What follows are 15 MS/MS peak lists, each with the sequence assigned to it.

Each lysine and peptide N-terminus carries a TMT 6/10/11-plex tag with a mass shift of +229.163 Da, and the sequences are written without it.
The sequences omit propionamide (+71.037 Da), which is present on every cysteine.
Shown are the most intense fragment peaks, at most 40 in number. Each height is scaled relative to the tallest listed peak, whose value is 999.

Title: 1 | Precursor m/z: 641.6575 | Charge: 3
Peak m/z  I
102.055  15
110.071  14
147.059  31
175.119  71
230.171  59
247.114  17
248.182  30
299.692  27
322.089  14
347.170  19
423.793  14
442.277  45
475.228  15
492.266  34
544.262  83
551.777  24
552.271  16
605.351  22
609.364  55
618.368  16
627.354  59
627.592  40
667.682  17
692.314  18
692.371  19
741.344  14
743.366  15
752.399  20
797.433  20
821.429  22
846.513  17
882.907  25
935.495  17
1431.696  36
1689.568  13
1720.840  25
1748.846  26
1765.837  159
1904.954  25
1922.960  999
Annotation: 175.119 is y(1) | 442.277 is y(4) | 299.692 is y(5)^2 | 551.777 is y(9)^2 | 1431.696 is y(12) | 492.266 is b(2) | 605.351 is b(3) | 821.429 is b(5) | 741.344 is b(10)^2 | 1748.846 is b(13) | 797.433 is y(7)-17 | 1922.960 is parent | 102.055 is E immonium | 230.171 is whole tag
First choice: FDLSENCSERPGLR, probability 0.99

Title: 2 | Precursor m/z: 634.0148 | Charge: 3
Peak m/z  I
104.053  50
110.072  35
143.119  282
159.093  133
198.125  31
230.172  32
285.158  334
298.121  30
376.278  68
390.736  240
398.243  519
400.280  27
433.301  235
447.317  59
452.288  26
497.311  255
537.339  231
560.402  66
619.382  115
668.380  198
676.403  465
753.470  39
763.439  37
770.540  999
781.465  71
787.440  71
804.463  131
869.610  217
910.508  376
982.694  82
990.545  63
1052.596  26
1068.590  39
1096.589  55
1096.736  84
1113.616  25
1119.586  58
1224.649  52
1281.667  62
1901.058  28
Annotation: 376.278 is y(1) | 433.301 is y(2) | 619.382 is y(3) | 676.403 is y(4) | 804.463 is y(5) | 990.545 is y(6) | 1119.586 is y(7) | 400.280 is b(2) | 537.339 is b(3) | 668.380 is b(4) | 781.465 is b(5) | 910.508 is b(6) | 1096.589 is b(7) | 1224.649 is b(8) | 1281.667 is b(9) | 787.440 is y(5)-17 | 753.470 is a(5) | 1068.590 is a(7) | 104.053 is M immonium | 110.072 is H immonium | 159.093 is W immonium | 230.172 is whole tag
First choice: VAHMIEWQGWGK, probability 0.99

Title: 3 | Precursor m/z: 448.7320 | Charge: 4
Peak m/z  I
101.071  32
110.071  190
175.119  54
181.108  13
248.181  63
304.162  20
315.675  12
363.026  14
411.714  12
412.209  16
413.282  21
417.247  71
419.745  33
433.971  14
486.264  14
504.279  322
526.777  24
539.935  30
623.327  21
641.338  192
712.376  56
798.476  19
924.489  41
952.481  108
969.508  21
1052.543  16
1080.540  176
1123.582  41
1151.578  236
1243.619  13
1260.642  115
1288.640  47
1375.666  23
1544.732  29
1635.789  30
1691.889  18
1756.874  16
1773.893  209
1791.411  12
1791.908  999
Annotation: 175.119 is y(1) | 304.162 is y(2) | 504.279 is y(4) | 641.338 is y(5) | 1151.578 is b(8) | 1288.640 is b(9) | 486.264 is y(4)-18 | 623.327 is y(5)-18 | 1123.582 is a(8) | 1260.642 is a(9) | 1791.908 is parent | 101.071 is Q immonium | 110.071 is H immonium
First choice: M(+15.99)SQGFINQHTVER, probability 0.90

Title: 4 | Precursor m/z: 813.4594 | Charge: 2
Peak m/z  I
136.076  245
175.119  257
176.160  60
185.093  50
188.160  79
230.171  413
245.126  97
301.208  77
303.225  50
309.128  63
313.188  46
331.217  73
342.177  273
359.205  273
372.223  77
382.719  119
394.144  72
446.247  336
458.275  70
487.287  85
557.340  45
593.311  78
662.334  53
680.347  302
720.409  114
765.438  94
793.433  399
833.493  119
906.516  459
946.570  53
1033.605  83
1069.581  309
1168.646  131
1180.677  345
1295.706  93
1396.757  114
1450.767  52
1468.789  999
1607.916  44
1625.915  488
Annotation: 175.119 is y(1) | 359.205 is y(3) | 458.275 is y(4) | 557.340 is y(5) | 720.409 is y(6) | 833.493 is y(7) | 946.570 is y(8) | 1033.605 is y(9) | 1180.677 is y(10) | 1295.706 is y(11) | 331.217 is b(1) | 446.247 is b(2) | 593.311 is b(3) | 680.347 is b(4) | 793.433 is b(5) | 906.516 is b(6) | 1069.581 is b(7) | 1168.646 is b(8) | 245.126 is y(2)-17 | 342.177 is y(3)-17 | 662.334 is b(4)-18 | 303.225 is a(1) | 765.438 is a(5) | 1625.915 is parent | 185.093 is internal-PS | 136.076 is Y immonium | 230.171 is whole tag
First choice: TDFSILYVVPSR, probability 0.99

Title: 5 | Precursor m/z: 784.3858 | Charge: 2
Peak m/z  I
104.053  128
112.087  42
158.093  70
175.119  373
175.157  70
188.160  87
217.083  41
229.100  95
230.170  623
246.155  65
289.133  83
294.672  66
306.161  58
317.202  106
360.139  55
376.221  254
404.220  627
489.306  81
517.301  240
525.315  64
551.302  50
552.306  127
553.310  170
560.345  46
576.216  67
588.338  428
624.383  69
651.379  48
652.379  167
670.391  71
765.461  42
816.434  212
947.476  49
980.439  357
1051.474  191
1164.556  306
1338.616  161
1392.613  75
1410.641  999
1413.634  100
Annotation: 175.119 is y(1) | 306.161 is y(2) | 980.439 is y(8) | 1051.474 is y(9) | 1164.556 is y(10) | 404.220 is b(1) | 517.301 is b(2) | 588.338 is b(3) | 816.434 is b(5) | 947.476 is b(6) | 158.093 is y(1)-17 | 289.133 is y(2)-17 | 376.221 is a(1) | 489.306 is a(2) | 560.345 is a(3) | 217.083 is internal-SE | 229.100 is internal-PM | 360.139 is internal-PMM | 576.216 is internal-PMMSE | 104.053 is M immonium | 112.087 is R-17 immonium | 230.170 is whole tag
First choice: CLAPMMSEVMR, probability 0.99

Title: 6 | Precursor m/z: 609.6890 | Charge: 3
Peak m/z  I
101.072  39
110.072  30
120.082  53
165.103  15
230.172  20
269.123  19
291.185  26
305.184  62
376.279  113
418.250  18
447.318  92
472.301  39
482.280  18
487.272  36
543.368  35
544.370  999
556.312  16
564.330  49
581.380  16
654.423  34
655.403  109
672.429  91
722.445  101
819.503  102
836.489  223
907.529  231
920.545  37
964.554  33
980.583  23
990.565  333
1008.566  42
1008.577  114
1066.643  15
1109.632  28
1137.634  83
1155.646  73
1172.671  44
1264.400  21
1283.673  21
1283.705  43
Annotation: 376.279 is y(1) | 447.318 is y(2) | 544.370 is y(3) | 672.429 is y(4) | 819.503 is y(5) | 920.545 is y(6) | 472.301 is b(2) | 305.184 is b(3)^2 | 722.445 is b(4) | 836.489 is b(5) | 907.529 is b(6) | 1008.566 is b(7) | 1155.646 is b(8) | 1283.705 is b(9) | 654.423 is y(4)-18 | 655.403 is y(4)-17 | 990.565 is b(7)-18 | 1137.634 is b(8)-18 | 980.583 is a(7) | 101.072 is Q immonium | 110.072 is H immonium | 120.082 is F immonium | 230.172 is whole tag
First choice: IEHLNATFQPAK, probability 0.99

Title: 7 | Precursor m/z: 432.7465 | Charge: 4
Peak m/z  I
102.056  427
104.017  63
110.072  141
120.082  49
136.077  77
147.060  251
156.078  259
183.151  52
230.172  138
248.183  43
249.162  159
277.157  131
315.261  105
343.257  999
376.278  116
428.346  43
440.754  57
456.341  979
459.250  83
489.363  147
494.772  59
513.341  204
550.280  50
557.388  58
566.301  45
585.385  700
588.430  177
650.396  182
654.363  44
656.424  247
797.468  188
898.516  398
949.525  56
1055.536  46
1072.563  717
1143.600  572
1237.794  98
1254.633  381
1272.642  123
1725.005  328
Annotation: 156.078 is y(1) | 513.341 is y(2) | 650.396 is y(3) | 797.468 is y(4) | 898.516 is y(5) | 1072.563 is y(6) | 1143.600 is y(7) | 1272.642 is y(8) | 343.257 is b(1) | 456.341 is b(2) | 585.385 is b(3) | 656.424 is b(4) | 440.754 is y(5)-18^2 | 1055.536 is y(6)-17 | 1254.633 is y(8)-18 | 315.261 is a(1) | 428.346 is a(2) | 557.388 is a(3) | 102.056 is E immonium | 110.072 is H immonium | 120.082 is F immonium | 230.172 is whole tag
First choice: LLEACTFHKH, probability 0.99

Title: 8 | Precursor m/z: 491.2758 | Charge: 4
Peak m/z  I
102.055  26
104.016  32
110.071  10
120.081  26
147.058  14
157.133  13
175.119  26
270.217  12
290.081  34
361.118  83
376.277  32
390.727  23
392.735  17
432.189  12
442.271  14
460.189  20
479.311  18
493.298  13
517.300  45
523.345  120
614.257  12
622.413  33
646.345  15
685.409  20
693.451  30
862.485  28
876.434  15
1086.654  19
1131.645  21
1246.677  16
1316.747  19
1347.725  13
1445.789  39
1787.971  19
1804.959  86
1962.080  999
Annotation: 175.119 is y(1) | 517.300 is y(3) | 646.345 is y(4) | 876.434 is y(6) | 479.311 is b(4)^2 | 1086.654 is b(5) | 1316.747 is b(7) | 1445.789 is b(8) | 1787.971 is b(10) | 1962.080 is parent | 102.055 is E immonium
First choice: QIKEETEEWRR, probability 0.90

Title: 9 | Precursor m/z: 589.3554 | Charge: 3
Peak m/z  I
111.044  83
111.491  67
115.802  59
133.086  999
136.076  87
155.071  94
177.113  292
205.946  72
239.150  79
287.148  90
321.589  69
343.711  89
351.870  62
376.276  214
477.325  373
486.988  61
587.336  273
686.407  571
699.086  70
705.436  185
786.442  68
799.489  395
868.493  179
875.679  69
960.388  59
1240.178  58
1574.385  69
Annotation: 376.276 is y(1) | 477.325 is y(2) | 705.436 is y(4) | 868.493 is y(5) | 587.336 is b(5) | 686.407 is b(6) | 799.489 is b(7) | 136.076 is Y immonium
First choice: GSAAAVIVYDITK, probability 0.99

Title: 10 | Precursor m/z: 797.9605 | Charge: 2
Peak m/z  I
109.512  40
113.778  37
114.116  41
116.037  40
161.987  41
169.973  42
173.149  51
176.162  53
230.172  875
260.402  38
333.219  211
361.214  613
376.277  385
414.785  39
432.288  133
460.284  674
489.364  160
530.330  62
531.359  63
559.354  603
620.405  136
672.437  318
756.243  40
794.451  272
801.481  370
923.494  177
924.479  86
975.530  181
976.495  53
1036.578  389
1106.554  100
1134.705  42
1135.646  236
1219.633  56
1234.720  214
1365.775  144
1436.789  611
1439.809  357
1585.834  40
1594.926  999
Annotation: 376.277 is y(1) | 489.364 is y(2) | 620.405 is y(3) | 794.451 is y(4) | 923.494 is y(5) | 1036.578 is y(6) | 1135.646 is y(7) | 1234.720 is y(8) | 361.214 is b(1) | 460.284 is b(2) | 559.354 is b(3) | 672.437 is b(4) | 801.481 is b(5) | 975.530 is b(6) | 1106.554 is b(7) | 333.219 is a(1) | 432.288 is a(2) | 531.359 is a(3) | 1594.926 is parent | 230.172 is whole tag
First choice: MVVLECMLK, probability 0.99

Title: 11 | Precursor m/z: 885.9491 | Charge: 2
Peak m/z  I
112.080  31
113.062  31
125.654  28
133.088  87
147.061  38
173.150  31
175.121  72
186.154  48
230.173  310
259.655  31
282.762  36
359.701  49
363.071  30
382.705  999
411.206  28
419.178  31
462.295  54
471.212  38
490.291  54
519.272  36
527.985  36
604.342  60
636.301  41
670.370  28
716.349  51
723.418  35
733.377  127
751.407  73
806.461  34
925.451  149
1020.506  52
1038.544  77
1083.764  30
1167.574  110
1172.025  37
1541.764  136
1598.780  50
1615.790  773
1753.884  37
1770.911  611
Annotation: 175.121 is y(1) | 733.377 is y(6) | 1020.506 is y(8) | 1167.574 is y(9) | 490.291 is b(2) | 604.342 is b(3) | 751.407 is b(4) | 925.451 is b(5) | 1038.544 is b(6) | 419.178 is y(3)-17 | 716.349 is y(6)-17 | 462.295 is a(2) | 1770.911 is parent | 230.173 is whole tag
First choice: PYNFCLPSLSCR, probability 0.99

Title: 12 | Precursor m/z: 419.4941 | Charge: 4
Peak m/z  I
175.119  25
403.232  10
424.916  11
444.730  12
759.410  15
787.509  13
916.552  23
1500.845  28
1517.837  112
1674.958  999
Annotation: 175.119 is y(1) | 403.232 is y(3) | 759.410 is y(6) | 444.730 is y(7)^2 | 787.509 is b(3) | 916.552 is b(4) | 424.916 is b(7)^3 | 1500.845 is b(9) | 1674.958 is parent
First choice: AKEEAERLDR, probability 0.90

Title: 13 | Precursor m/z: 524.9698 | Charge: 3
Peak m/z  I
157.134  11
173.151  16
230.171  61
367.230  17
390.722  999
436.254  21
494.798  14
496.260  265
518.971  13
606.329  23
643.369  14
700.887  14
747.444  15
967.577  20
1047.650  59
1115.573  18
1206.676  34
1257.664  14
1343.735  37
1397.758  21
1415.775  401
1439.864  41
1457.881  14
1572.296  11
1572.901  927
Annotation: 606.329 is y(3) | 1206.676 is y(7) | 367.230 is b(1) | 967.577 is b(5) | 1439.864 is b(7) | 518.971 is parent-18^3 | 1572.901 is parent | 230.171 is whole tag
First choice: HGAKDKDD, probability 0.90

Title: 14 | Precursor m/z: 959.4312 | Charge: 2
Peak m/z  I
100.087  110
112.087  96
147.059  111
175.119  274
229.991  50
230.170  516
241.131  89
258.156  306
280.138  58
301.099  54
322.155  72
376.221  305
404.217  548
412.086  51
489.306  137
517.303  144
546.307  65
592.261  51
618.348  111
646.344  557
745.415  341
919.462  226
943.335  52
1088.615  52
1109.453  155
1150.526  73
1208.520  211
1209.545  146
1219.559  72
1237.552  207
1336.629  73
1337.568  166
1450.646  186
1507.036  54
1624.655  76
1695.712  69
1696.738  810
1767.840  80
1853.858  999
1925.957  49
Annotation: 175.119 is y(1) | 322.155 is y(2) | 404.217 is b(1) | 517.303 is b(2) | 646.344 is b(3) | 745.415 is b(4) | 919.462 is b(5) | 1150.526 is b(7) | 1237.552 is b(8) | 1336.629 is b(9) | 258.156 is y(2)-64 | 1109.453 is y(9)-64 | 1208.520 is y(10)-64 | 1337.568 is y(11)-64 | 1450.646 is y(12)-64 | 1219.559 is b(8)-18 | 376.221 is a(1) | 489.306 is a(2) | 618.348 is a(3) | 112.087 is R-17 immonium | 230.170 is whole tag
First choice: CIEVCCGSVMEM(+15.99)R, probability 0.95

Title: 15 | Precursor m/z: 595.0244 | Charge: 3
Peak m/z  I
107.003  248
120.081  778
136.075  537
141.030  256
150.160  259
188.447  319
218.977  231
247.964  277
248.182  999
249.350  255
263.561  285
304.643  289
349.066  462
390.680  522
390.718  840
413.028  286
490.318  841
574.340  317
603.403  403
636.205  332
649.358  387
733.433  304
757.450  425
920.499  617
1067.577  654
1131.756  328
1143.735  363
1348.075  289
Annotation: 490.318 is y(3) | 603.403 is y(4) | 757.450 is b(5) | 1067.577 is b(7) | 733.433 is internal-PVYFIL | 120.081 is F immonium | 136.075 is Y immonium
First choice: IM(+15.99)APVYFILGGK, probability 0.90

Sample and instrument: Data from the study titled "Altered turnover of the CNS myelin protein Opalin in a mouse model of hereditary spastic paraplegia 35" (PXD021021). The sample analysed here came from Mus musculus. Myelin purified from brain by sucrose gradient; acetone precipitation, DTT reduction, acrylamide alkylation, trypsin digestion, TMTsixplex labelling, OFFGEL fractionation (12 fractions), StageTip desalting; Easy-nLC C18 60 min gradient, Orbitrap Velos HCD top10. Cleavage enzyme: trypsin. Instrument: LTQ Orbitrap Velos. The software merged each recognised isotope cluster into one peak at charge 1.